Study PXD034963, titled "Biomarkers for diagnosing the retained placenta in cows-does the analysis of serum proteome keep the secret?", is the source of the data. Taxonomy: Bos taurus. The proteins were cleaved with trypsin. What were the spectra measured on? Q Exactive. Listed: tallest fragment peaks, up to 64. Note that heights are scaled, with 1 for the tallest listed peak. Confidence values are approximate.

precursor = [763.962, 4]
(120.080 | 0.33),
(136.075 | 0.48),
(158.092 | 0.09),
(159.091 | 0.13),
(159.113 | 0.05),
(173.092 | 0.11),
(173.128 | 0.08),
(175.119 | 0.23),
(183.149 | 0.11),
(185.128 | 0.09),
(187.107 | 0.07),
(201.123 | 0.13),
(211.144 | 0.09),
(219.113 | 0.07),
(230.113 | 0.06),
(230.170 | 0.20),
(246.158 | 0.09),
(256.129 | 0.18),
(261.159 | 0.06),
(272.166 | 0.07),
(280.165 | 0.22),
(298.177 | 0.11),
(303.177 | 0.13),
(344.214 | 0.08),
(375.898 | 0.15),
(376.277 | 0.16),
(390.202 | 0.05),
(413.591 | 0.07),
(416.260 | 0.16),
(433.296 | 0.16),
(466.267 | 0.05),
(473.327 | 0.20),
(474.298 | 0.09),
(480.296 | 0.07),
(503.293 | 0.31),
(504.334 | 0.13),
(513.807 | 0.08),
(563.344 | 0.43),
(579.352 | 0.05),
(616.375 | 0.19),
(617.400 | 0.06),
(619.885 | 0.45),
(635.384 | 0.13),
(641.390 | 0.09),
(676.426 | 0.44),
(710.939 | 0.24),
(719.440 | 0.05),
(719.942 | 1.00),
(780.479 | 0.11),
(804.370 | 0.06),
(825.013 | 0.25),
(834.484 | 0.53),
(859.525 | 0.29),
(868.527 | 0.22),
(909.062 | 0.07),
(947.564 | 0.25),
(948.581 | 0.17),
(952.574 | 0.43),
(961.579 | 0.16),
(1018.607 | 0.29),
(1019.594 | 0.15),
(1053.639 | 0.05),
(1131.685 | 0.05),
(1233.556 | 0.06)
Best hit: [TMT6plex]-NPNK[TMT6plex]NVILSPLSVSIALAFLSLGAR
Chance of being right: 99%
Mods: a TMT 6/10/11-plex tag on the N-terminus and a TMT 6/10/11-plex tag on K4 | Elemental formula: C134[13C]8H240N34[15N]2O37 | Calculated mass: 3051.8214 Da | Share of listed intensity explained: 72% | Backbone bonds with an ion: 18 of 24 | Observed mass: 3051.819 Da
Peak identities:
ion	m/z
Imm-F	120.08
y1-NH3	158.09
internal SV-CO	159.11
internal LS-CO	173.13
y1	175.12
internal PL-CO	183.15
internal IA	185.13
internal SV	187.11
internal LS	201.12
internal PL	211.14
internal AF	219.11
tag ion	230.17
y2	246.16
internal FL	261.16
internal LSP-H2O	280.17
internal LSP	298.18
y3	303.18
b1	344.21
y4	416.26
y5	503.29
b5^2	513.81
b6^2	563.34
y6	616.38
b7^2	619.89
b8^2	676.43
b9-H2O^2	710.94
b9^2	719.94
b11^2	825.01
y8	834.48
b12-H2O^2	859.53
b12^2	868.53
b13-H2O^2	909.06
y9	947.56
b14-H2O^2	952.57
b14^2	961.58
y10	1018.61
b16^2	1053.64
y11	1131.69